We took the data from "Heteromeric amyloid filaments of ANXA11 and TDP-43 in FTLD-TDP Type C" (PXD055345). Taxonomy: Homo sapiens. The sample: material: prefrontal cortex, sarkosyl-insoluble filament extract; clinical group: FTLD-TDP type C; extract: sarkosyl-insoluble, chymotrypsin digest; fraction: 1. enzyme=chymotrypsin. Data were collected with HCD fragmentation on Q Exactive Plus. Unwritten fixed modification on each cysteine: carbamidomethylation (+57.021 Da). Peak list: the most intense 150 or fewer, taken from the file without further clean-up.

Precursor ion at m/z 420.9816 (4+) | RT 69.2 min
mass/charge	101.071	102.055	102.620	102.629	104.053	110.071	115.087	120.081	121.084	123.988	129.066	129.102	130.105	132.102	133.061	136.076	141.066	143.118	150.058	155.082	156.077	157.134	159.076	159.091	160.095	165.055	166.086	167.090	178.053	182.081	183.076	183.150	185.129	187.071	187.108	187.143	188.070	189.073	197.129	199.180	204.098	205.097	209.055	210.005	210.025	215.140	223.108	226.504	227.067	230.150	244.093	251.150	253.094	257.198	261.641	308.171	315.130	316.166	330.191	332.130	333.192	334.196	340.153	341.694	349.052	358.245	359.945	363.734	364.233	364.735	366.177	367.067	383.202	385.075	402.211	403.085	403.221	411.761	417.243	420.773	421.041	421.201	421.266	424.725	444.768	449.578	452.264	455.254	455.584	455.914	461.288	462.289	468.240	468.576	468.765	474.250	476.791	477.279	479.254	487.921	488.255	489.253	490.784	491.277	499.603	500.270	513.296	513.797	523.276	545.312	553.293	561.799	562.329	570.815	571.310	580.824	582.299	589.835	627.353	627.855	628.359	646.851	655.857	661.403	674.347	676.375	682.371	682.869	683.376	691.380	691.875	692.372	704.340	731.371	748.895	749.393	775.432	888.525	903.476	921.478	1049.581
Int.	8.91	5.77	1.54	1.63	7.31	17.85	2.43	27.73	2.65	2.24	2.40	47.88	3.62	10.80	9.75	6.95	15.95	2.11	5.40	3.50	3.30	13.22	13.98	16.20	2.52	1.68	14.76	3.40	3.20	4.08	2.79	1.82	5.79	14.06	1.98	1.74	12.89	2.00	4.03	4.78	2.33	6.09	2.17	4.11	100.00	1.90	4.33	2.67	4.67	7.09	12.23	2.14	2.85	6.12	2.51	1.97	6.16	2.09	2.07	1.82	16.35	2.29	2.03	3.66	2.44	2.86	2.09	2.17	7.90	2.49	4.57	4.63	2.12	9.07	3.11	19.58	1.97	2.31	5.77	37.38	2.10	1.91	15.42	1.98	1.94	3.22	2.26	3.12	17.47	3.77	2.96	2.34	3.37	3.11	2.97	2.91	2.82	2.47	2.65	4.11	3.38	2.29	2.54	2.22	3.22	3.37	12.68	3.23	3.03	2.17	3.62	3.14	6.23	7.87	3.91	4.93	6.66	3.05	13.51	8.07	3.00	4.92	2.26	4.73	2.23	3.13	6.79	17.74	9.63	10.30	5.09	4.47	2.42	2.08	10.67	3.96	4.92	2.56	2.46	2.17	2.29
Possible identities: {"IADQLDHLNVTKKW": "firm"}
Chemical formula: C76H121N21O22
Calculated mass: 1679.8995 Da
Protein match: Large ribosomal subunit protein mL63 (MRPL57, Q9BQC6)
Location: 88-101
Taxon: Homo sapiens
Precursor neutral mass: 1679.897 Da
Residues whose order the peaks leave open: none
Assignments: 101.071 Imm-Q, 110.071 Imm-H, 157.134 a2, 159.091 Imm-W, 160.095 Imm-W+i, 185.129 b2, 205.097 y1, 315.130 internal-ADQ, 316.166 y2-NH3, 333.192 y2, 334.196 y2+i, 358.245 internal-TKK, 366.177 internal-LDH, 444.768 y7^2, 461.288 y3, 499.603 y12^3, 513.296 y8^2, 513.797 y8^2+i, 523.276 y13^3, 545.312 y4-NH3, 561.799 y9-H2O^2, 562.329 y4, 570.815 y9^2, 627.353 y10^2, 627.855 y10^2+i, 628.359 y10^2+2i, 661.403 y5, 682.371 y11-H2O^2, 682.869 y11-NH3^2, 683.376 y11-NH3^2+i, 691.380 y11^2, 748.895 y12^2, 749.393 y12^2+i, 775.432 y6, 888.525 y7